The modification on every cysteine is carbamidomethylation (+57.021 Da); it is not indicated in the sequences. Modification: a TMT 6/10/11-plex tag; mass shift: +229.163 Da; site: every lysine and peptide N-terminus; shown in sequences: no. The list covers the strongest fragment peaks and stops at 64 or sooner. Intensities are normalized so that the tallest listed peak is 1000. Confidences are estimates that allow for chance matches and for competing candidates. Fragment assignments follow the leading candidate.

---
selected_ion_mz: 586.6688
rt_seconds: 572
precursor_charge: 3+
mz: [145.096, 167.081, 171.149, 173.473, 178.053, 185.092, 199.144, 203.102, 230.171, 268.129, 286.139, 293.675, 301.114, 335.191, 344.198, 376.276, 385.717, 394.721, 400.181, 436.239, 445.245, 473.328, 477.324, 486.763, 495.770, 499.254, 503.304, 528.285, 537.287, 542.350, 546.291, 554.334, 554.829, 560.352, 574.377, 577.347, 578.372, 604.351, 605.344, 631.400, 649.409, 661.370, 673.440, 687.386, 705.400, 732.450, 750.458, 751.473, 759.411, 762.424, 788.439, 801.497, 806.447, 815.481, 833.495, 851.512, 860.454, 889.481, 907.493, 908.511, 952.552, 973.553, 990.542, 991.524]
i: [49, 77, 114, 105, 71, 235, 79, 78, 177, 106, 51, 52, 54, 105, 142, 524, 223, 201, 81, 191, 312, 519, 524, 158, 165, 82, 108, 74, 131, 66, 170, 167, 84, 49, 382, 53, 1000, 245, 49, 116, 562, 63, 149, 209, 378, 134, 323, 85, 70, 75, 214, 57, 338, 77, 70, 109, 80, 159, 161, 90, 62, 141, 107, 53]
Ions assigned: 376.276 is y1 | 477.324 is y2 | 578.372 is y3 | 649.409 is y4 | 750.458 is y5 | 851.512 is y6 | 952.552 is y7 | 503.304 is b3 | 604.351 is b4 | 705.400 is b5 | 806.447 is b6 | 907.493 is b7 | 631.400 is y4-H2O | 732.450 is y5-H2O | 833.495 is y6-H2O | 687.386 is b5-H2O | 788.439 is b6-H2O | 889.481 is b7-H2O | 185.092 is internal TT-H2O | 203.102 is internal TT | 230.171 is tag ion
Best match: ATTTTTTTTATTK (prob. 99%)
PTMs: only the fixed ones; Formula: C68[13C]8H134N16[15N]2O28; Error: +1.2 ppm; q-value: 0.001; Protein match: Uncharacterized protein (CHLRE_07g349200v5, A0A2K3DL49); Residues: 139-151; Protein's organism: Chlamydomonas reinhardtii; Residues whose order the peaks leave open: A1-T3

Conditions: The sample originates from Chlamydomonas reinhardtii. Conditions of this sample: material: extracellular vesicles from culture medium. Cleavage enzyme: trypsin. Mass spectrometer Orbitrap Fusion, fragmentation HCD.